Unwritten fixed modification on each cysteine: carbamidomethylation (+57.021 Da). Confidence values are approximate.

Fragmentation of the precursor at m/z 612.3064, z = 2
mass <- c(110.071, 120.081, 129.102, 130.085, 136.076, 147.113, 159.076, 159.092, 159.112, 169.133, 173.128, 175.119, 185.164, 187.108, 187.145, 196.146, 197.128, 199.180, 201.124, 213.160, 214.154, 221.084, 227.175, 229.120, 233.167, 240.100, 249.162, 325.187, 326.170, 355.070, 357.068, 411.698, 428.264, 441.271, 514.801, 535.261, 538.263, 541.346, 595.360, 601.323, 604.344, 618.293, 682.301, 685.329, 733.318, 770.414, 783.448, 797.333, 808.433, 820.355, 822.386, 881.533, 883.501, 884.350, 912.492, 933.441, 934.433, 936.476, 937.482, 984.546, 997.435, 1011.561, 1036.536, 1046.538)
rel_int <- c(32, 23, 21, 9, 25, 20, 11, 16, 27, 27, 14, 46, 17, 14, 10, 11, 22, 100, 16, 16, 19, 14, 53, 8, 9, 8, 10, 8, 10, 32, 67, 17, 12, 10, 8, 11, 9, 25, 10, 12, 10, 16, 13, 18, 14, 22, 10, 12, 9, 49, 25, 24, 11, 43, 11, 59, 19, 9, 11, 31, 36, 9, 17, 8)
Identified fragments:
- y1, 175.119
- y4, 535.261
- y5, 682.301
- y6, 797.333
- y7, 884.350
- y8, 997.435
- b2, 227.175
- y7-CH4SO, 820.355
- y8-CH4SO, 933.441
- a2, 199.180
- imm. W, 159.092
Rank 1: LLLSDM[Oxidation]WSSR
How sure: 99%
Also possible: nothing close
Modifications: oxidation on M6
Monoisotopic mass: 1222.6016 Da
Explained intensity: 33%
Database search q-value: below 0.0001
From protein: Plakophilin-1 (PKP1, Q28161)
Residues: 686-695
Taxon: Bos taurus
Stretches of unproven order: W7-S9

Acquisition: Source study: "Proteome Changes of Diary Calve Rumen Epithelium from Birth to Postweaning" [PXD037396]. This one is from Bos taurus. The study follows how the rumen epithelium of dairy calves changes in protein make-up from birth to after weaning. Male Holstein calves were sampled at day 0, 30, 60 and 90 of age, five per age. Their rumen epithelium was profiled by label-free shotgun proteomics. Conditions of this sample: strain: Holstein; material: rumen epithelium. Proteins were cut into peptides with trypsin. The spectra come from Q Exactive HF, and fragmentation was by HCD.